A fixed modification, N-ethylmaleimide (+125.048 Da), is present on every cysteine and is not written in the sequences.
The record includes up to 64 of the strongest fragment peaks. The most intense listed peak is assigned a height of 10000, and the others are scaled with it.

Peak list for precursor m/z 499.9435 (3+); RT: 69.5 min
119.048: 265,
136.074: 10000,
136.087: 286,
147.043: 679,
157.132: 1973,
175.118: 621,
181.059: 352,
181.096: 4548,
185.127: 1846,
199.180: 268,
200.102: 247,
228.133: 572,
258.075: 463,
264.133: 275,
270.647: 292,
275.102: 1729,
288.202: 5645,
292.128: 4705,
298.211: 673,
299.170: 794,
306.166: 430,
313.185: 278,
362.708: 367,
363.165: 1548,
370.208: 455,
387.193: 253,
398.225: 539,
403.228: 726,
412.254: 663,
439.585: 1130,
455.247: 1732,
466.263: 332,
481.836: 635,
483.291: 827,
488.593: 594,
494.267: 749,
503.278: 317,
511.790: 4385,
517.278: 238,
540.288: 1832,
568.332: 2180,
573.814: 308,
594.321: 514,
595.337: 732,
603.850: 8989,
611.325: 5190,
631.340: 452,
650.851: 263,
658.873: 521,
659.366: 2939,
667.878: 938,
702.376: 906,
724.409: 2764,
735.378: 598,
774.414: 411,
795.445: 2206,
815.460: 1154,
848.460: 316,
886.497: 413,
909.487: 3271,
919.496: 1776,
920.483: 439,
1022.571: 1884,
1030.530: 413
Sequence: YQAILNAIAHDIR, confident, 99%
Theoretical neutral mass: 1496.8100 Da | Precursor mass error: -0.9 ppm | Share of listed intensity explained: 80% | Cleavages seen: 12 of 12 | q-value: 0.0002 | Neutral mass: 1496.809 Da | Stretches of unproven order: none
Ion assignments:
ion	m/z
imm. Y	136.074
internal AI-CO	157.132
y(1)	175.118
internal AI	185.127
internal QA	200.102
internal LN	228.133
a(2)	264.133
y(4)^2	270.647
b(2)-NH3	275.102
y(2)	288.202
b(2)	292.128
internal AIL	298.211
internal LNA	299.170
y(5)^2	306.166
internal QAI	313.185
y(6)^2	362.708
b(3)	363.165
internal NAIA	370.208
y(7)^2	398.225
y(3)	403.228
internal AILN	412.254
y(8)^2	455.247
parent-NH3^3	494.267
y(9)-NH3^2	503.278
y(9)^2	511.790
y(4)	540.288
y(10)^2	568.332
y(11)-NH3^2	595.337
y(11)^2	603.850
y(5)	611.325
y(12)-H2O^2	658.873
y(12)-NH3^2	659.366
y(12)^2	667.878
y(6)	724.409
b(7)	774.414
y(7)	795.445
y(8)	909.487
y(9)	1022.571

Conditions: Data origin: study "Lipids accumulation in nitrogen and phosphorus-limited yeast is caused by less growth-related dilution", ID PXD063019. The study covers Yarrowia lipolytica and Rhodotorula toruloides. Sample details: strain: IFO0880; material: cells; method: label-free data-dependent acquisition, Orbitrap Fusion Lumos. Enzyme used for proteolysis: trypsin. MS/MS fragmentation: HCD.